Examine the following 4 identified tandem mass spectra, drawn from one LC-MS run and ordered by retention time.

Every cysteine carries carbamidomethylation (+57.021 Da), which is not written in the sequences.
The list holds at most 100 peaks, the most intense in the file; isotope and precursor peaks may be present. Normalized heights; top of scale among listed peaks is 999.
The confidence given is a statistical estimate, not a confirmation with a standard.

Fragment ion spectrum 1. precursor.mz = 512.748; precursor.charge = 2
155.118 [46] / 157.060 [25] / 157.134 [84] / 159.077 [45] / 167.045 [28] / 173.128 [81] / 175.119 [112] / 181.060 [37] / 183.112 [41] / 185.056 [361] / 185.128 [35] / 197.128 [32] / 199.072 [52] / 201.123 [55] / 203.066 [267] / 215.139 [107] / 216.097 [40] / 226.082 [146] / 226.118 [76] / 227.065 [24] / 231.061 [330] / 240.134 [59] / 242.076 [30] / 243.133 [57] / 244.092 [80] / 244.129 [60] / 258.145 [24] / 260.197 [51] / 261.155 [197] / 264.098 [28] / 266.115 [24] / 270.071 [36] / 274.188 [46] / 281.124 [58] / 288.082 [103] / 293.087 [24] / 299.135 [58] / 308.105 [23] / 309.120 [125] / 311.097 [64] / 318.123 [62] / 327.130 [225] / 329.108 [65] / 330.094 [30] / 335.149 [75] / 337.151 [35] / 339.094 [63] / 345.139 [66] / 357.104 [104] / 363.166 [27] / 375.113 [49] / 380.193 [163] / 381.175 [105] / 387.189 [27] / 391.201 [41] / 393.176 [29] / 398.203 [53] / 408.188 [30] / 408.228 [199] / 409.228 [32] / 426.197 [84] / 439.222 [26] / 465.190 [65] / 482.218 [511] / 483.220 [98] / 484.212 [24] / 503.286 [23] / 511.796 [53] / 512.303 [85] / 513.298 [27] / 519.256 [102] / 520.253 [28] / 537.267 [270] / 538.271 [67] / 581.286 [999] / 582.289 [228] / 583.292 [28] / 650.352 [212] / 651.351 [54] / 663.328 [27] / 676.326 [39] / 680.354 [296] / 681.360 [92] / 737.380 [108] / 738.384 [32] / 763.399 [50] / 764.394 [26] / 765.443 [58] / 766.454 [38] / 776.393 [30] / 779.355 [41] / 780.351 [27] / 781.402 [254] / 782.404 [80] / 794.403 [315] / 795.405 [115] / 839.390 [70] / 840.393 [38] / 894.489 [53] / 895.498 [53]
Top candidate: ENTVVFCR
How sure: 0.99
Other possibilities: n/a
Matched intensity: 39%; Order not fixed by the main ion series: E1-N2
Explained peaks: 175.119 y1; 216.097 a2; 226.082 b2-H2O; 227.065 b2-NH3; 244.092 b2; 318.123 y2-NH3; 327.130 b3-H2O; 335.149 y2; 345.139 b3; 391.201 y6^2; 426.197 b4-H2O; 439.222 y7-H2O^2; 465.190 y3-NH3; 482.218 y3; 483.220 y3 isotope; 581.286 y4; 582.289 y4 isotope; 583.292 y4 2nd isotope; 663.328 y5-NH3; 680.354 y5; 681.360 y5 isotope; 781.402 y6; 782.404 y6 isotope
Further peaks fit a co-eluting peptide: DDGSIEFNK (2+, m/z 512.73): 231.061 b2; 261.155 y2; 288.082 b3; 375.113 b4; 537.267 y4; 650.352 y5; 737.380 y6; 794.403 y7

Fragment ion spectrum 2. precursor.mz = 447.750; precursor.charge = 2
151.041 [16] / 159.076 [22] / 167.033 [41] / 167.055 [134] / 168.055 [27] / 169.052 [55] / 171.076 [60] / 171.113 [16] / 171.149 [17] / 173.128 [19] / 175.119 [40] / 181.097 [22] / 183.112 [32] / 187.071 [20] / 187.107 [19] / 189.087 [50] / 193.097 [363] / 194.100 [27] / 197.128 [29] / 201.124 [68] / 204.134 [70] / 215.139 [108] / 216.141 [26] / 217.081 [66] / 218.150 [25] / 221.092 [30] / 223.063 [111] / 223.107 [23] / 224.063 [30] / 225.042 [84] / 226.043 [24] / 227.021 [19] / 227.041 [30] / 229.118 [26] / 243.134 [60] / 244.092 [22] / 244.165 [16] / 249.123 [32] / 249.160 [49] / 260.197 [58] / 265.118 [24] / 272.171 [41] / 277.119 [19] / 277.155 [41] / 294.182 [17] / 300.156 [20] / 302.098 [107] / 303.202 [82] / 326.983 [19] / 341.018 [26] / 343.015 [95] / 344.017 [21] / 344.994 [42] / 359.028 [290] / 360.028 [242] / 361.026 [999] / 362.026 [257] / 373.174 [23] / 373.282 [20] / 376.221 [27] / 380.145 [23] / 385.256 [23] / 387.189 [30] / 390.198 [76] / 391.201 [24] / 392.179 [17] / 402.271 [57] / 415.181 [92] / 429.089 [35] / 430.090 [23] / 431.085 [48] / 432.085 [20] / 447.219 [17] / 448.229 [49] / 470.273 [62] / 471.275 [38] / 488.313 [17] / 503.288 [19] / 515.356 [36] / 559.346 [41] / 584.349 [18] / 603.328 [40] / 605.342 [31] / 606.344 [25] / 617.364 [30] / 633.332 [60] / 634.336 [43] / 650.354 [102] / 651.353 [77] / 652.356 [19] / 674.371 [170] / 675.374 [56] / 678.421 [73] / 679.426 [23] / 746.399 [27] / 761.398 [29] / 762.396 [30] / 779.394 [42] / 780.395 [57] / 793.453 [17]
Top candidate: TDYLVVGK
How sure: 0.90
Other possibilities: n/a
Matched intensity: 8%; Order not fixed by the main ion series: G7-K8
Explained peaks: 187.107 y2-NH3; 189.087 a2; 204.134 y2; 217.081 b2; 303.202 y3; 380.145 b3; 402.271 y4; 515.356 y5; 678.421 y6; 679.426 y6 isotope; 793.453 y7

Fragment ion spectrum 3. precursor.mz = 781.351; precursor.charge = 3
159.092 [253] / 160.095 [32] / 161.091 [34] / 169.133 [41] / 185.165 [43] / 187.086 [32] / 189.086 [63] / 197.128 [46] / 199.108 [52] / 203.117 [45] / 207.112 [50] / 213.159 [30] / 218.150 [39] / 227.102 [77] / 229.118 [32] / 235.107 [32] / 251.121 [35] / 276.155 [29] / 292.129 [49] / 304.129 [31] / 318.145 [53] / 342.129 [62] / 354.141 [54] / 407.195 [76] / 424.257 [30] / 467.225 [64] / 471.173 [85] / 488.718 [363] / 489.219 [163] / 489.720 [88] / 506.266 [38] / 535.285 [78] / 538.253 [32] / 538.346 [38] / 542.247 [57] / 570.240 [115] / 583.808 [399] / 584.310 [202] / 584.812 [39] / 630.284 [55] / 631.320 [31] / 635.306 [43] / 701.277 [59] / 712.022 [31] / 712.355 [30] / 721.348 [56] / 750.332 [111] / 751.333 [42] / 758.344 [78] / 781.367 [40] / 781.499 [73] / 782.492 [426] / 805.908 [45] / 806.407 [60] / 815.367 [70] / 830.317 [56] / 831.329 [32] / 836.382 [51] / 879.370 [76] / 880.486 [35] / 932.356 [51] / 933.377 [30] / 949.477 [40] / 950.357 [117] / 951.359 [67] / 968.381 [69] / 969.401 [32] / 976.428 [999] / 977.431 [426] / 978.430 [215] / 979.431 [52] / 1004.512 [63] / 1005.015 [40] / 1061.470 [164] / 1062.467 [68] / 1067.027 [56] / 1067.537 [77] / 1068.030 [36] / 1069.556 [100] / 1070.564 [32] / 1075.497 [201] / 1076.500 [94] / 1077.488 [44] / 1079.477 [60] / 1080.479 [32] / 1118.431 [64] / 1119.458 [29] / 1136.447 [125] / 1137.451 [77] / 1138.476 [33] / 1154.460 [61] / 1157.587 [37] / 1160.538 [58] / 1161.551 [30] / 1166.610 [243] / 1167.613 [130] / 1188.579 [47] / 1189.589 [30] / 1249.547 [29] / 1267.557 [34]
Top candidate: STFSEEEGTWIVPEDEVMEK
How sure: 0.99
Other possibilities: n/a
Matched intensity: 54%; Order not fixed by the main ion series: S1-T2, F3-T9, E19-K20
Explained peaks: 159.092 Imm-W; 160.095 Imm-W isotope; 161.091 a2; 169.133 internal-VP-CO; 185.165 internal-IV-CO; 189.086 b2; 197.128 internal-VP; 199.108 internal-PE-CO; 207.112 internal-FS-CO; 213.159 internal-IV; 227.102 internal-PE; 229.118 internal-EV; 235.107 internal-FS; 276.155 y2; 318.145 b3-H2O; 342.129 internal-PED; 407.195 y3; 471.173 internal-PEDE; 488.718 y8^2; 489.219 y8^2 isotope; 489.720 y8^2 2nd isotope; 506.266 y4; 538.253 y9^2; 570.240 internal-PEDEV; 635.306 y5; 701.277 internal-PEDEVM; 750.332 y6; 751.333 y6 isotope; 879.370 y7; 968.381 b9; 976.428 y8; 977.431 y8 isotope; 978.430 y8 2nd isotope; 979.431 y8 3rd isotope; 1075.497 y9; 1076.500 y9 isotope; 1077.488 y18^2; 1136.447 b10-H2O; 1137.451 b10-H2O isotope; 1154.460 b10; 1188.579 y10; 1189.589 y10 isotope; 1267.557 b11

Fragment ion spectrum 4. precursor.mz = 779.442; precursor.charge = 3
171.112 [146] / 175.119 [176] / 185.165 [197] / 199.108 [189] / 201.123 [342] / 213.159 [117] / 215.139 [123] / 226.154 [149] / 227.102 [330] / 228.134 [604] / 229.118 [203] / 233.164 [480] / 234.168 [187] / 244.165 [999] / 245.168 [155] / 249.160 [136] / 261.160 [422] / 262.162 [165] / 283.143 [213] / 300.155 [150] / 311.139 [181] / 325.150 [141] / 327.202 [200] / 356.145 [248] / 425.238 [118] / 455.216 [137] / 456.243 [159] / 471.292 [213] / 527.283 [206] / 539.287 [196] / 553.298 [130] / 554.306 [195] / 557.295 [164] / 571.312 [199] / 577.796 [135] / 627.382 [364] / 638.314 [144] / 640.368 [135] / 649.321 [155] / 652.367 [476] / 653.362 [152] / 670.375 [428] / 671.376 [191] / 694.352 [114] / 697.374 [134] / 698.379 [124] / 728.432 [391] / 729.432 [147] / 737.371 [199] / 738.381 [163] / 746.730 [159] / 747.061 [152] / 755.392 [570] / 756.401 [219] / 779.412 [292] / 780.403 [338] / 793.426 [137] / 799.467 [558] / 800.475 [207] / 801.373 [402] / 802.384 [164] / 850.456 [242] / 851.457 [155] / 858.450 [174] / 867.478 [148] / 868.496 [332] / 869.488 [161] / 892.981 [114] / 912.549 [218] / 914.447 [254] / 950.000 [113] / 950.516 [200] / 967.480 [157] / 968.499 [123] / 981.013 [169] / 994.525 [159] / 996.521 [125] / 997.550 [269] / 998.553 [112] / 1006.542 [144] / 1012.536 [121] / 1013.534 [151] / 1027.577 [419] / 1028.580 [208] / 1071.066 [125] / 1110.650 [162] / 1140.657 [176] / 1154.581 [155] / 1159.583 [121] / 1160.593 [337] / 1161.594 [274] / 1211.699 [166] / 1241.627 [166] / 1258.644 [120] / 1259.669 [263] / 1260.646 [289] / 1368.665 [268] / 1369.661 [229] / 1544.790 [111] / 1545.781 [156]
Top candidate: VQVETIPTGSLALDIATGVGGIPK
How sure: 0.99
Other possibilities: n/a
Matched intensity: 34%; Order not fixed by the main ion series: V1-Q2, P7-S10, G18-V19, G20-I22, P23-K24
Explained peaks: 226.154 y2-H2O; 228.134 b2; 244.165 y2; 245.168 y2 isotope; 300.155 internal-ALD; 327.202 b3; 456.243 b4; 471.292 y5; 527.283 internal-PTGSLA; 539.287 b5-H2O; 557.295 b5; 627.382 y7; 652.367 b6-H2O; 670.375 b6; 671.376 b6 isotope; 728.432 y8; 729.432 y8 isotope; 799.467 y9; 800.475 y9 isotope; 912.549 y10; 994.525 b10-H2O; 1012.536 b10; 1013.534 b10 isotope; 1027.577 y11; 1028.580 y11 isotope; 1140.657 y12; 1211.699 y13

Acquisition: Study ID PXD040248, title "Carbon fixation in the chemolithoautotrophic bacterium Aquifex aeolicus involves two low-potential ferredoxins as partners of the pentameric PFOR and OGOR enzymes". The sample under study is from Aquifex aeolicus. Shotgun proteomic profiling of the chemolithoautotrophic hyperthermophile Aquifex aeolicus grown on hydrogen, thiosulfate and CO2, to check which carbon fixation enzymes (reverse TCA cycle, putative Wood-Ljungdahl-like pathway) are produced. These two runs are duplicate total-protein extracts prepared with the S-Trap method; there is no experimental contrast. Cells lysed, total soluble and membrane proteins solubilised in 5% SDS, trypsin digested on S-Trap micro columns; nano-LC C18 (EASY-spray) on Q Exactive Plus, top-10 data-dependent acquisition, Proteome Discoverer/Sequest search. Recorded for this sample: strain: VF5; material: cells; medium: SME mineral medium with thiosulfate under H2/CO2; time: late exponential phase; extract: total protein extract (5% SDS), S-Trap digestion. Enzymatic digestion was performed using trypsin. Fragmentation was done with HCD.